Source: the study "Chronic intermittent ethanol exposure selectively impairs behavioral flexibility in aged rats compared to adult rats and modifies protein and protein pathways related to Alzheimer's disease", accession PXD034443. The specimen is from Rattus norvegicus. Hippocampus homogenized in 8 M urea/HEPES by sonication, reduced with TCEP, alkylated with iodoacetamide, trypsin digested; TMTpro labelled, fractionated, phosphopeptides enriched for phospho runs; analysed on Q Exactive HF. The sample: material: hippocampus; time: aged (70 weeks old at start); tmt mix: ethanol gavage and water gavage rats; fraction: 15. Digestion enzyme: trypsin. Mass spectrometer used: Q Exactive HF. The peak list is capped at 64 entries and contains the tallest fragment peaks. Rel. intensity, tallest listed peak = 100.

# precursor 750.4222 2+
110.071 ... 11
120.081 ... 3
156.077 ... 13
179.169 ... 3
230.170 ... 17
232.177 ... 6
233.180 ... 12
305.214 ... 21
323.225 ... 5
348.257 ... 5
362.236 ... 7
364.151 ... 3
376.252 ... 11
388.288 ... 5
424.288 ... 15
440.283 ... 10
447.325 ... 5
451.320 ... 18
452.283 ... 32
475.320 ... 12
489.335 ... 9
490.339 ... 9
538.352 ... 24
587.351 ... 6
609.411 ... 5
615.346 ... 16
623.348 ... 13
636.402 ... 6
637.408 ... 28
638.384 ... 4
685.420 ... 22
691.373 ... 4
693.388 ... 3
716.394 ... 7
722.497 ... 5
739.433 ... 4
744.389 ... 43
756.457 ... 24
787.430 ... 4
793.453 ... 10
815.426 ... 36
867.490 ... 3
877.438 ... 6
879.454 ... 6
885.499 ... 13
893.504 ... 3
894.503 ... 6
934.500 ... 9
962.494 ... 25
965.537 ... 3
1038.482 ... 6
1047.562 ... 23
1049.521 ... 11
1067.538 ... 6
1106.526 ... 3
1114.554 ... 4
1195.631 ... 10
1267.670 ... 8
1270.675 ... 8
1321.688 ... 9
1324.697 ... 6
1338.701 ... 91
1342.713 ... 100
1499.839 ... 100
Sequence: (tmtpro)-FYEAFSK(tmtpro)
Assignment confidence: confident, 99%
Other possibilities: none found
PTMs: a TMTpro tag on the N-terminus and a TMTpro tag on K7; Formula: C60[13C]14H108N10[15N]4O18; Theoretical neutral mass: 1498.8317 Da; Precursor error: -1.2 ppm; Explained intensity: 46%; Bonds covered: 6 of 6; Protein: Heat shock protein HSP 90-beta (Hsp90ab1, P34058); Taxon: Rattus norvegicus; Measured neutral mass: 1498.830 Da
Fragment ions: 120.081 -> F immonium | 305.214 -> whole tag | 364.151 -> internal YEA | 424.288 -> a1 | 451.320 -> y1 | 452.283 -> b1 | 538.352 -> y2 | 587.351 -> a2 | 615.346 -> b2 | 685.420 -> y3 | 716.394 -> a3 | 739.433 -> y4-17 | 744.389 -> b3 | 756.457 -> y4 | 787.430 -> a4 | 815.426 -> b4 | 867.490 -> y5-18 | 885.499 -> y5 | 934.500 -> a5 | 962.494 -> b5 | 1049.521 -> b6 | 1499.839 -> precursor